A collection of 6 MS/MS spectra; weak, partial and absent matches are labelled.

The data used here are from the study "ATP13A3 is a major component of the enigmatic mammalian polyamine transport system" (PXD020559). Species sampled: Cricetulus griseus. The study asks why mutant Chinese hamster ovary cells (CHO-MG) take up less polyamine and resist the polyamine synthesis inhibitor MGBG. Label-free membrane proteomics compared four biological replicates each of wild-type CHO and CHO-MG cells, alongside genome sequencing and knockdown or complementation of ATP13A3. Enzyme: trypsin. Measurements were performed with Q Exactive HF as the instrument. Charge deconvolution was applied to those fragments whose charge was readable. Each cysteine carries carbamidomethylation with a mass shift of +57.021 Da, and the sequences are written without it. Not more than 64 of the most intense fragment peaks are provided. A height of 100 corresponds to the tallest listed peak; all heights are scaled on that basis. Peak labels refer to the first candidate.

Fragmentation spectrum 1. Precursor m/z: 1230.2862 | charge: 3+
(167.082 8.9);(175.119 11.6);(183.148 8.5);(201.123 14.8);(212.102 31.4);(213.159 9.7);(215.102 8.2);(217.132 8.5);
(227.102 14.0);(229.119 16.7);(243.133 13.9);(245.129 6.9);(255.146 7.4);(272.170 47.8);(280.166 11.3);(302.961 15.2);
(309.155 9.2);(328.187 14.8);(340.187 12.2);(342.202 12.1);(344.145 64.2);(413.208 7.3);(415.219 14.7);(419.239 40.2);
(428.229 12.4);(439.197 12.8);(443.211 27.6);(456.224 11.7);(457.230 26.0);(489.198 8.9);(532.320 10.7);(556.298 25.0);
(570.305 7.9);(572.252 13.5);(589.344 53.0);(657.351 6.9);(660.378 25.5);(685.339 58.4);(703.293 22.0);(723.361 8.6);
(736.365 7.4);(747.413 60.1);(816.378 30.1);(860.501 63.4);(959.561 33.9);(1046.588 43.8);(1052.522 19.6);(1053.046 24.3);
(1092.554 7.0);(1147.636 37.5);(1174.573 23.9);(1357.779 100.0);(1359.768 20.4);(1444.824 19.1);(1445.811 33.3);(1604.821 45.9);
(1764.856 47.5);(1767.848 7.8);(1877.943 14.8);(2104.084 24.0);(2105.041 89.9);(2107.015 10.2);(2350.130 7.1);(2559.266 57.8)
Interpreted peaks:
175.119,y1
201.123,a2
212.102,int(PN)
213.159,int(VL)
215.102,int(DV)
217.132,int(PF-28)
227.102,int(PE)
229.119,b2
243.133,int(LE)
245.129,int(PF)
255.146,y2-17
272.170,y2
309.155,int(PNP)
328.187,int(LDV)
340.187,int(PEL)
342.202,int(VLE)
344.145,b3
415.219,a4
419.239,y3
443.211,b4
456.224,int(PNPF)
457.230,int(DVLE)
532.320,y4
556.298,b5
589.344,y5
660.378,y6
685.339,b6
747.413,y7
816.378,b7
860.501,y8
959.561,y9
1046.588,y10
1052.522,y19^2+
1147.636,y11
1174.573,y21^2+
1357.779,y13
1444.824,y14
1604.821,y15
1764.856,y16
1877.943,y17
2104.084,y19
2559.266,y23
Peptide call: DLDVLEMP(ox)SIPNPFPELCCSPLTSVLSAGLFPR at M+1 - moderate; alternatively DLDVLEM(ox)PSIPNPFPELCCSPLTSVLSAGLFPR at M+1 - very weak; alternatively DLDVLEMPSIP(ox)NPFPELCCSPLTSVLSAGLFPR at M+1 - very weak
Too few site-determining ions to place the modification firmly.
Protein's organism: Cricetulus griseus

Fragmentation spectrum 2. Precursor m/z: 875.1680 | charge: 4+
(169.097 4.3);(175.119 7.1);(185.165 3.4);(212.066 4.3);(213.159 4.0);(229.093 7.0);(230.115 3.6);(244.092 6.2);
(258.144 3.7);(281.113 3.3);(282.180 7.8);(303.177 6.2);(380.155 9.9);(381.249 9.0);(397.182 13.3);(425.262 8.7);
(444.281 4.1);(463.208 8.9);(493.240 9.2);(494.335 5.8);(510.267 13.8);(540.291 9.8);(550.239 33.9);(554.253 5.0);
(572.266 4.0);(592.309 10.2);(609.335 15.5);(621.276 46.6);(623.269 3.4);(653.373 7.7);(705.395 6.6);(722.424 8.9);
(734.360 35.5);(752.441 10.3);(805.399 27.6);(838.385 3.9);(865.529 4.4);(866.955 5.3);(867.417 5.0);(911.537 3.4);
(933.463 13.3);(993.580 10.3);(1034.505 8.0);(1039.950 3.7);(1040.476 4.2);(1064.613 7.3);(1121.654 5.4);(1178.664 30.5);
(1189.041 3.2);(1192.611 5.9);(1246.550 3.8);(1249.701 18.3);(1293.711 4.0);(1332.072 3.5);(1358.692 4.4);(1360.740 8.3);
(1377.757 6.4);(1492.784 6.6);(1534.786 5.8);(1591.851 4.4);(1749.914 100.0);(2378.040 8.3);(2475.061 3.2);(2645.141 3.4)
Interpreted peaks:
169.097,int(PA)
175.119,y1
185.165,int(IV-28)
212.066,b2-17
213.159,int(IV)
229.093,b2
230.115,int(TQ)
282.180,int(PAI)
303.177,y2
380.155,b4-17
381.249,int(PAIV)
397.182,b4
463.208,y3
493.240,b5-17
494.335,int(PAIVI)
510.267,b5
550.239,y4
592.309,b6-17
609.335,b6
621.276,y5
705.395,b7-17
722.424,b7
734.360,y6
805.399,y7
933.463,y8
1034.505,y9
1039.950,y18^2+
1189.041,y21^2+
1246.550,y22^2+
1332.072,y24^2+
2475.061,y22-17
2645.141,y24-18
Peptide call: NNPAIVIIGNN(deam)GQINYDHQNDGTTQALASCQR - strong
Formula: C144H229N47O53S | Protein's organism: Cricetulus griseus | Residues the ladder does not order: P3-A4, G9-N10, G12-I14, N15-T23

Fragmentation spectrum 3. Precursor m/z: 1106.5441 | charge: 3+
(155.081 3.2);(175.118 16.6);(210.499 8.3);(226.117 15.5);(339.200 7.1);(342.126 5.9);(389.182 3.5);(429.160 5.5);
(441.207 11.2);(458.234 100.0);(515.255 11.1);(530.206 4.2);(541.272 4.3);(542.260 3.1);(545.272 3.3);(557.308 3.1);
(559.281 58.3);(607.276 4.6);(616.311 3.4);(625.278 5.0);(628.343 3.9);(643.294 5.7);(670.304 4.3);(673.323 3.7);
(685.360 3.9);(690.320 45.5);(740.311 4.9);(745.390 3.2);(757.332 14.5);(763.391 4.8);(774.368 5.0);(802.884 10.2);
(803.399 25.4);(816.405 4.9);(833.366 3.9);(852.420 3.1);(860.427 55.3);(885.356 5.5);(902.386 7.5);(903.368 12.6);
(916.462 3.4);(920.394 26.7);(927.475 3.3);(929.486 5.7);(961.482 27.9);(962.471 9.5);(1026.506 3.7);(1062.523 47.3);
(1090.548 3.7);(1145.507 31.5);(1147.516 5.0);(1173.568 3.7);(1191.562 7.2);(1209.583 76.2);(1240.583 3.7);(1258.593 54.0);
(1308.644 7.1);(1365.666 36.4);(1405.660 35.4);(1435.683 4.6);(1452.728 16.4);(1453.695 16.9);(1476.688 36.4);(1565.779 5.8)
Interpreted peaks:
155.081,int(PG)
175.118,y1
226.117,int(PQ)
339.200,int(PQL)
342.126,int(PED)
389.182,int(YPQ)
429.160,b4
441.207,y4-17
458.234,y4
530.206,b5
541.272,y5-18
542.260,y5-17
557.308,int(PQLFA)
559.281,y5
625.278,b6-18
628.343,int(PQLFAA)
643.294,b6
670.304,int(PEDTLN)
690.320,y6
740.311,b7-17
757.332,b7
803.399,y7
860.427,y8
902.386,b8-18
903.368,b8-17
920.394,b8
961.482,y9
1062.523,y10
1145.507,b10
1191.562,y11-18
1209.583,y11
1240.583,b11-18
1258.593,b11
1308.644,y12
1365.666,y13
1405.660,b12
1435.683,y14-17
1452.728,y14
1476.688,b13
1565.779,y15
Peptide call: SPEDTLNYPQLFAAGM(ox)LSGVFTTGIMTPGER at M+1 - strong
Formula: C146H226N36O48S2 | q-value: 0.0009 | Protein's organism: Cricetulus griseus | Residues the ladder does not order: S1-D4, P9-Q10, A14-M16, P28-E30

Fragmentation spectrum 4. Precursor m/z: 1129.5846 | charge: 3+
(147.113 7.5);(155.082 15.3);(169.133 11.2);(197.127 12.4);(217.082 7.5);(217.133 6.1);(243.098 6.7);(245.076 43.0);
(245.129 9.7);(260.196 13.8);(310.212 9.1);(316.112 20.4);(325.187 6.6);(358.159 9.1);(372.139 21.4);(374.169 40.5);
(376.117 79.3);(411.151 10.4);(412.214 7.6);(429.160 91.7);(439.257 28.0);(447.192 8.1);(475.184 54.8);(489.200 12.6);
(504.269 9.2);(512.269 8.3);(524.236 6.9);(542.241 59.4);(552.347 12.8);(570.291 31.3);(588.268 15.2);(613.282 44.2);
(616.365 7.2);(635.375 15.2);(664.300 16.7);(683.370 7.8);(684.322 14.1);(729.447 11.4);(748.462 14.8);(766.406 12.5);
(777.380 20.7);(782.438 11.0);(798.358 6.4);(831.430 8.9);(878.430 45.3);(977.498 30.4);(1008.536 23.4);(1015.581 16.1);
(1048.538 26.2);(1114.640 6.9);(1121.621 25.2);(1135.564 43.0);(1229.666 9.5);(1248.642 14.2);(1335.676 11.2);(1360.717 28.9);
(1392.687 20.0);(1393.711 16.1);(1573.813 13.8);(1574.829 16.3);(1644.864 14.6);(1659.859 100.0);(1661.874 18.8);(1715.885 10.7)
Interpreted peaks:
147.113,y1
155.082,int(PG)
169.133,int(PV-28)
197.127,int(PV)
217.082,a2
245.076,b2
260.196,y2
310.212,int(PVL)
325.187,int(PGIG)
358.159,int(DEL)
374.169,int(FEP)
376.117,b3
439.257,int(PVLE)
447.192,a4
475.184,b4
504.269,y4
588.268,b5
635.375,int(PVPVLE)
664.300,y5
777.380,y6
878.430,y7
977.498,y8
1048.538,y9
1135.564,y10
1248.642,y11
1335.676,y12
1392.687,y13
1659.859,y16
Peptide call: DEMVLP(ox)FEPVPVLEIPGIGSLSAVTLCDELK at M+3 - very weak; alternatively DEMVLPFEP(ox)VPVLEIPGIGSLSAVTLCDELK at M+3 - very weak; alternatively DEMVLPFEPVP(ox)VLEIPGIGSLSAVTLCDELK at M+3 - very weak; alternatively DEMVLPFEPVPVLEIP(ox)GIGSLSAVTLCDELK at M+3 - very weak
Too few site-determining ions to place the modification firmly.

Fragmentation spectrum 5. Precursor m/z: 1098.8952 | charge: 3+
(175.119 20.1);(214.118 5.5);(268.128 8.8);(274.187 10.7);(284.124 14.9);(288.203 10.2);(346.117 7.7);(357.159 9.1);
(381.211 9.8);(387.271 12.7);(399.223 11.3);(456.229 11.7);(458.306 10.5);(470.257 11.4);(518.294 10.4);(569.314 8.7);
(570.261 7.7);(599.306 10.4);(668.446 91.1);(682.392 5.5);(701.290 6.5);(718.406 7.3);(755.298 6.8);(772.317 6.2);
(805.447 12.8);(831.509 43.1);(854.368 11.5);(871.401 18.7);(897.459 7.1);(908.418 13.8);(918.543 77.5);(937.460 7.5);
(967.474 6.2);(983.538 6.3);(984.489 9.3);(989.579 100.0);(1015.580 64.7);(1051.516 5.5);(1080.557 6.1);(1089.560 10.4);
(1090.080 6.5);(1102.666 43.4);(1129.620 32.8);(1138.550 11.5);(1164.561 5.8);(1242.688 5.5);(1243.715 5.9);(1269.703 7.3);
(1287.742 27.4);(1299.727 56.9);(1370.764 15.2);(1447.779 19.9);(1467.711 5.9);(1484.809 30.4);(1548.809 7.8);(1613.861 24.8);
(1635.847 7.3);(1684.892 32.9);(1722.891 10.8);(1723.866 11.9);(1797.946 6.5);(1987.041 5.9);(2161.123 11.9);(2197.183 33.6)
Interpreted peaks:
175.119,y1
214.118,int(VN)
274.187,y2
284.124,b3-18
346.117,int(CGQ)
387.271,y3
458.306,y4
668.446,y6
831.509,y7
918.543,y8
989.579,y9
1102.666,y10
1287.742,y12
1447.779,y13
1548.809,y14
1635.847,y15
1722.891,y16
Peptide call: DSVNPGM(ox)AVLLGCGALSSTCGQLASYPLALVR at M+1 - moderate; alternatively DSVNP(ox)GMAVLLGCGALSSTCGQLASYPLALVR at M+1 - very weak
Too few site-determining ions to place the modification firmly.

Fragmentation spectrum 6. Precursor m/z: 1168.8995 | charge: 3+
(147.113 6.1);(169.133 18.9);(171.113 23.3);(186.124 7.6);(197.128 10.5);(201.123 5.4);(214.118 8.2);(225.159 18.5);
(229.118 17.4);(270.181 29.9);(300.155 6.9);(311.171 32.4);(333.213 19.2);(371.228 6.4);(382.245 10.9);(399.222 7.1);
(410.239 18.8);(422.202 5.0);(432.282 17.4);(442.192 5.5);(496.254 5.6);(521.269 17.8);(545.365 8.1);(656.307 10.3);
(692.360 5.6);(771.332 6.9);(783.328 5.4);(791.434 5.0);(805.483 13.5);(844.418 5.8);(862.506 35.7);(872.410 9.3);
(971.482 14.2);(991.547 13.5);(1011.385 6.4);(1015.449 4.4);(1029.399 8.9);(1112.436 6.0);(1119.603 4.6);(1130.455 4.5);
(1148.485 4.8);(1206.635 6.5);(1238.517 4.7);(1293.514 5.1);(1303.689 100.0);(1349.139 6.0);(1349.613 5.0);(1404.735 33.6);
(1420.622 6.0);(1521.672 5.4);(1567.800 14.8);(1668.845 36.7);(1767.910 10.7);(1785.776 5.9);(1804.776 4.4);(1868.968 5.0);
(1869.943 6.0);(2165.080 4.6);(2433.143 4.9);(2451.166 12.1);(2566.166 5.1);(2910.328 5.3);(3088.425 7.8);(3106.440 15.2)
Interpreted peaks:
147.113,y1
169.133,int(PV-28)
171.113,b2
186.124,int(VN-28)
197.128,int(PV)
201.123,int(TV)
214.118,int(VN)
229.118,int(VE)
270.181,b3
311.171,int(PVN)
333.213,y3
371.228,a4
399.222,b4
410.239,int(PVNV)
432.282,y4
442.192,int(PSQE)
545.365,y5
656.307,int(PVNVMD)
692.360,b7-17
791.434,b8-17
805.483,y7
862.506,y8
991.547,y9
1119.603,y10
1206.635,y11
1303.689,y12
1404.735,y13
1567.800,y14
1668.845,y15
1767.910,y16
1868.968,y17
2433.143,y23-18
2451.166,y23
2910.328,y27
3106.440,y29
Peptide call: GLVEPVNVMDN(deam)GDGTHTVTYTPSQEGPYIVSVK - moderate